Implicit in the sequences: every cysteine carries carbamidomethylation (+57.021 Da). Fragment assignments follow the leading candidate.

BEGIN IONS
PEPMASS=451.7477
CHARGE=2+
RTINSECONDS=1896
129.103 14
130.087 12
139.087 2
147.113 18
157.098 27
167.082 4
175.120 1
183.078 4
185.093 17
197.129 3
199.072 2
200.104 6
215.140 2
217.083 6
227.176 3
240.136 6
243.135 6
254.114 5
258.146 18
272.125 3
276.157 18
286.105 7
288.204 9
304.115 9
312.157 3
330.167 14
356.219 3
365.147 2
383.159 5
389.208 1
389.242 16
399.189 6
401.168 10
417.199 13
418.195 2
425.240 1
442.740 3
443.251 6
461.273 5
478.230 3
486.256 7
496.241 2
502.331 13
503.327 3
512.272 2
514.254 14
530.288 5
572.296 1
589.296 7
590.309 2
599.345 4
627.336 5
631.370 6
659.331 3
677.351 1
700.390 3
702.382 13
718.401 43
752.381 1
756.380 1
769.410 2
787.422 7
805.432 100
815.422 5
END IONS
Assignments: 147.11 = y1 +K | 276.16 = y2 +E | 389.24 = y3 +L | 502.33 = y4 +L | 631.37 = y5 +E | 718.40 = y6 +S | 805.43 = y7 +S | 185.09 = b2 +PS | 272.13 = b3 +S | 401.17 = b4 +E | 514.25 = b5 +L | 627.34 = b6 +L | 756.38 = b7 +E | 129.10 = y1-H2O | 130.09 = y1-NH3 | 258.15 = y2-H2O | 700.39 = y6-H2O | 787.42 = y7-H2O | 167.08 = b2-H2O | 254.11 = b3-H2O | 383.16 = b4-H2O | 496.24 = b5-H2O | 157.10 = a2 | 486.26 = a5 | 599.35 = a6 | 442.74 = p-H2O 2+ | 199.07 = internal SE-H2O | 215.14 = internal EL-CO | 217.08 = internal SE | 227.18 = internal LL | 243.14 = internal EL | 286.11 = internal SSE-H2O | 304.12 = internal SSE | 312.16 = internal SEL-H2O | 330.17 = internal SEL | 356.22 = internal ELL | 417.20 = internal SSEL | 443.25 = internal SELL
Hits: {"PSSELLEK": "almost certain"}
PTMs: none; Error: +5.7 ppm; Organism: Homo sapiens

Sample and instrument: The sample under study is from Homo sapiens. Protease for the digest: trypsin. Fragmentation by HCD.